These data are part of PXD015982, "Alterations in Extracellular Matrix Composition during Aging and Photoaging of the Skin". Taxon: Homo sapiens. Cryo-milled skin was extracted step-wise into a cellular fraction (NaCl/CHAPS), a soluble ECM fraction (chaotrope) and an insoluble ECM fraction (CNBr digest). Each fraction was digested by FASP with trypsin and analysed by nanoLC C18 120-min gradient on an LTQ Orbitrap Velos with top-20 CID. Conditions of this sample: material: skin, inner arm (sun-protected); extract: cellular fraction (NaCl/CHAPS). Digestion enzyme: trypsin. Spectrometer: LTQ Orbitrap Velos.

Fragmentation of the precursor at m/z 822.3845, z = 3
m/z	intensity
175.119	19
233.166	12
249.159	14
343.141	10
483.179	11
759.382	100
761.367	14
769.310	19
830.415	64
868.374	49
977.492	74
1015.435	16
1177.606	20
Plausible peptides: {"NC(+57.02)HAGTQVFLC(+57.02)SLFAPVC(+57.02)LDR": "probable, 90%"}
Modified residues: carbamidomethylation on C2, carbamidomethylation on C11 and carbamidomethylation on C18 | Elemental formula: C106H165N31O31S3 | Share of listed intensity explained: 88% | Cleavages seen: 9 of 20 | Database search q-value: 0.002 | Source protein: Secreted frizzled-related protein 1 (SFRP1, Q8N474) | Residues: 104-124 | Measured neutral mass: 2464.132 Da
Assignments: 175.119 y(1) | 759.382 y(6) | 830.415 y(7) | 977.492 y(8) | 1177.606 y(10) | 483.179 b(4) | 769.310 b(7) | 868.374 b(8) | 1015.435 b(9)